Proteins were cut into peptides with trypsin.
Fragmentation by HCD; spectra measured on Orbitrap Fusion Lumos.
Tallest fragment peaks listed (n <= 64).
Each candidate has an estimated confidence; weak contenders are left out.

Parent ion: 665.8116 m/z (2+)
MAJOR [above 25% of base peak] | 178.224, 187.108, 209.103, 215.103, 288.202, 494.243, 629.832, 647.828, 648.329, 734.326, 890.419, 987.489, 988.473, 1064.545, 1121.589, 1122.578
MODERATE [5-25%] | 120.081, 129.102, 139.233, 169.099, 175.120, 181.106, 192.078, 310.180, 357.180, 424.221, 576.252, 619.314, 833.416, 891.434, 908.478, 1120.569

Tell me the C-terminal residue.
It is arginine (R).

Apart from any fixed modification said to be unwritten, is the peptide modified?
None.

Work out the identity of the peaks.
175.120 [y1]; 288.202 [y2]; 619.314 [y5]; 734.326 [y6]; 833.416 [y7]; 890.419 [y8]; 987.489 [y9]; 494.243 [y9^2]; 215.103 [b2]; 187.108 [a2]

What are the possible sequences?
DVEPGVDTDDLR (0.99)

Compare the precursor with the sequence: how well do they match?
The error is +2.9 ppm, given a calculated m/z of 665.8097.

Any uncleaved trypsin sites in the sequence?
Zero.

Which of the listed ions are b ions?
b2.

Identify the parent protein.
Uncharacterized protein (I4F81_009488, A0ACC3CB32, Pyropia yezoensis), residues 166 to 177.